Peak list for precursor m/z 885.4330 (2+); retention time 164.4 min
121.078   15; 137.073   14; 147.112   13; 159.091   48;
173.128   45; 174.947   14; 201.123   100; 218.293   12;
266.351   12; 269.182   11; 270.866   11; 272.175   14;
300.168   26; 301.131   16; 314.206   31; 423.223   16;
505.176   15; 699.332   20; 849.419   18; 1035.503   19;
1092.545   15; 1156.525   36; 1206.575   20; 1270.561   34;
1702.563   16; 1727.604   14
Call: TVLWNGPM(ox)GVFEFEK [confident]
Modifications: oxidation on M8; Elemental formula: C83H120N18O23S; Share of listed intensity explained: 73%; Source protein: Phosphoglycerate kinase (LOC112281452, A9TC11); Position in protein: 391-405; Species: Physcomitrium patens; Neutral mass: 1768.851 Da; Residues the ladder does not order: T1-V2, G6-V10, F11-E12, F13-E14
What each peak is:
  147.112 y1
  159.091 imm W
  173.128 a2
  201.123 b2
  272.175 int. LW-CO
  300.168 int. LW
  301.131 int. WN
  314.206 b3
  423.223 y3
  699.332 y5
  1035.503 y9-CH4SO
  1156.525 y10
  1206.575 y11-CH4SO
  1270.561 y11

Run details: The specimen is from Physcomitrium patens. Sample conditions: material: protonema; treatment: low light; mixed genotypes: wild type background (plastid roGFP2 sensor line) and gr1 knockout. Digestion of the proteins employed trypsin. Spectra from Q Exactive, fragmentation method HCD.